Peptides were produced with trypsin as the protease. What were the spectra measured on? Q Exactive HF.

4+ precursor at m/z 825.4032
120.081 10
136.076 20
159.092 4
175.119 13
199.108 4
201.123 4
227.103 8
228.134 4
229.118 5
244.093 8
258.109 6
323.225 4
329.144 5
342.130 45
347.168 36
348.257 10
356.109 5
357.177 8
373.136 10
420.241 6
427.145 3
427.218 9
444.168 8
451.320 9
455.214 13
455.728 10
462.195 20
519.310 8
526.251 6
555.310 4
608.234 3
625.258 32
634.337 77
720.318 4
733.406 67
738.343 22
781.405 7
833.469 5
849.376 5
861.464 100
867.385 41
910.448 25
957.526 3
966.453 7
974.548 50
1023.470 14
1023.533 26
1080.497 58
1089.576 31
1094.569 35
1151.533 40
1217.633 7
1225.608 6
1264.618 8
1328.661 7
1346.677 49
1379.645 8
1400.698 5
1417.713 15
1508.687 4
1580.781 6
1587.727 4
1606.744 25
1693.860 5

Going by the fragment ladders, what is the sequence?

A precursor at m/z 825.4032 with charge 4+ means a neutral mass of 3297.584 Da.

Reading from the C-terminal end, the y series starts at water plus a proton (19.018):
y1 175.119: +156.101 = R
y3 347.168: +172.049 = a gap that could be D + G
y4 462.195: +115.027 = a mass that would fit D
y5 625.258: +163.063 = Y
y6 738.343: +113.085 = L/I
y7 867.385: +129.042 = E
y8 966.453: +99.068 = V
y9 1023.470: +57.017 = G
y10 1080.497: +57.027 = G
y11 1151.533: +71.036 = A
y12 1264.618: +113.085 = L/I
y13 1379.645: +115.027 = D
y14 1508.687: +129.042 = E
Mass difference, last y ion to MH+: 1789.90 = residues left unassigned

b ions in order from the N-terminus, measured from a proton (1.007):
b1 420.241: +419.234 = D with the terminal +304.21
b2 519.310: +99.069 = V
b3 634.337: +115.027 = D
b4 733.406: +99.069 = V
b5 861.464: +128.058 = Q
b6 974.548: +113.084 = L/I
b7 1089.576: +115.028 = D
b8 1217.633: +128.057 = Q
b9 1346.677: +129.044 = E
b10 1417.713: +71.036 = A
b11 1580.781: +163.068 = Y
b12 1693.860: +113.079 = L/I

The complement of y 1508.687 lies 97.05 from b 1693.860: P

Partial sequence: (+304.21)-DVDVQLDQEAYLPEDLAGGVELY<115.027><172.049>R. Each L may be isoleucine.

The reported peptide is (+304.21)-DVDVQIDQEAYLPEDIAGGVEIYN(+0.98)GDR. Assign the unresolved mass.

115.027 = N(+0.98) (calculated 115.027)
172.049 = GD (calculated 172.048)
The whole peptide comes to 3297.585 Da, against 3297.584 measured.

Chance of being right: 0.99
Identified fragments:
imm Y 136.076
y(1) 175.119
int(PE-CO) 199.108
int(ID-CO) 201.123
int(PE) 227.103
int(VQ) 228.134
int(ID) 229.118
int(DQ) 244.093
int(QE) 258.109
int(QEA) 329.144
int(PED) 342.130
y(3) 347.168
int(QID) 357.177
int(DQE) 373.136
b(1) 420.241
int(LPED) 455.214
y(4) 462.195
b(2) 519.310
int(PEDIA) 526.251
y(5)-NH3 608.234
y(5) 625.258
b(3) 634.337
b(4) 733.406
y(6) 738.343
a(5) 833.469
y(7)-H2O 849.376
b(5) 861.464
y(7) 867.385
b(6)-NH3 957.526
y(8) 966.453
b(6) 974.548
y(9) 1023.470
y(10) 1080.497
b(7) 1089.576
y(11) 1151.533
b(8) 1217.633
y(12) 1264.618
b(9)-H2O 1328.661
b(9) 1346.677
y(13) 1379.645
b(10)-NH3 1400.698
b(10) 1417.713
y(14) 1508.687
b(11) 1580.781
y(15)-H2O 1587.727
b(12) 1693.860